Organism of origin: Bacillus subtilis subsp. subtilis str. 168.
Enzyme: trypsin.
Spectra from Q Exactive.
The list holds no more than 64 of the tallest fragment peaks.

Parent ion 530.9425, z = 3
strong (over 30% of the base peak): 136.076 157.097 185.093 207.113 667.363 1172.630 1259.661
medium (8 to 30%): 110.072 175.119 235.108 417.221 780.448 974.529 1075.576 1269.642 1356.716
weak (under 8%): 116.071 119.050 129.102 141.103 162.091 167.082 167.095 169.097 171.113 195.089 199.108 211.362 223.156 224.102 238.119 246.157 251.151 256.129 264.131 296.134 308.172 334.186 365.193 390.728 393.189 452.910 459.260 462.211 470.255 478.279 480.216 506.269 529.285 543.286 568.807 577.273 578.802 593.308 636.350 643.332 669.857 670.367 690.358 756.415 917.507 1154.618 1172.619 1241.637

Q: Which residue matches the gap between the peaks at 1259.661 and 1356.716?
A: The interval measures 97.055 and matches proline (P), residue mass 97.053.

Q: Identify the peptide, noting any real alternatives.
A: YAPSPTGHLHIGNAR (confidence 0.99)

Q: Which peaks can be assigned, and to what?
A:
m/z 175.119: y1
m/z 246.157: y2
m/z 417.221: y4
m/z 667.363: y6
m/z 334.186: y6^2
m/z 780.448: y7
m/z 390.728: y7^2
m/z 917.507: y8
m/z 459.260: y8^2
m/z 974.529: y9
m/z 1075.576: y10
m/z 1172.630: y11
m/z 1259.661: y12
m/z 1356.716: y13
m/z 452.910: y13^3
m/z 235.108: b2
m/z 529.285: y10-H2O^2
m/z 1154.618: y11-H2O
m/z 669.857: y13-H2O^2
m/z 578.802: b11-H2O^2
m/z 207.113: a2
m/z 141.103: internal AP-CO
m/z 157.097: internal PS-CO
m/z 167.082: internal PS-H2O
m/z 169.097: internal AP
m/z 171.113: internal IG
m/z 185.093: internal PS
m/z 195.089: internal GH
m/z 199.108: internal PT
m/z 223.156: internal HL-CO
m/z 238.119: internal APS-H2O
m/z 251.151: internal HL
m/z 256.129: internal APS
m/z 296.134: internal TGH
m/z 308.172: internal GHL
m/z 393.189: internal PTGH
m/z 506.269: internal PTGHL
m/z 577.273: internal PSPTGH
m/z 643.332: internal PTGHLH
m/z 110.072: H immonium
m/z 136.076: Y immonium